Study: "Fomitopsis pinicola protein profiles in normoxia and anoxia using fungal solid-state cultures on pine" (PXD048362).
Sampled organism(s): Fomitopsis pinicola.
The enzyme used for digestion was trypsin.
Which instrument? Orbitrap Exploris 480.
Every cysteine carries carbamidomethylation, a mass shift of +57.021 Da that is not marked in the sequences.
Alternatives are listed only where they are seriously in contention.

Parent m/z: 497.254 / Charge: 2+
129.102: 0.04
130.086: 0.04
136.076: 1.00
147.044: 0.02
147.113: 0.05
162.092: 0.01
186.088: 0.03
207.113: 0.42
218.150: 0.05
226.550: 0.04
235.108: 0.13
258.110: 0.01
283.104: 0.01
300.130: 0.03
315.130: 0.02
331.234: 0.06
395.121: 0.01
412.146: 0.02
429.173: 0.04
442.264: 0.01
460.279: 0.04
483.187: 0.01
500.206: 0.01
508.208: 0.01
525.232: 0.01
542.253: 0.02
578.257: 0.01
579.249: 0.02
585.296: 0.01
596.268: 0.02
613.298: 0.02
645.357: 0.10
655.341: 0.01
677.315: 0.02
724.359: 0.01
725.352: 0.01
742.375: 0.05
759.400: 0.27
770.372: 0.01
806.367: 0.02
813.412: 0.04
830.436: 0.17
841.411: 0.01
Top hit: YANGQELAK, 99%
PTMs: none | Formula: C43H68N12O15 | Monoisotopic mass: 992.4927 Da | Bonds covered: 7 of 8 | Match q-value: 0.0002 | Protein match: fumarate reductase (NADH) (FOMPIDRAFT_1025451, S8FCR1) | Residues: 333-341 | Precursor neutral mass: 992.493 Da
Peak identities: y(1)-H2O 129.102; y(1)-NH3 130.086; Imm-Y 136.076; y(1) 147.113; int. AN 186.088; a(2) 207.113; y(2) 218.150; b(2) 235.108; int. QE 258.110; int. NGQ 300.130; int. GQE 315.130; y(3) 331.234; int. NGQE 429.173; y(4)-H2O 442.264; y(4) 460.279; y(6) 645.357; y(7)-NH3 742.375; y(7) 759.400; y(8)-NH3 813.412; y(8) 830.436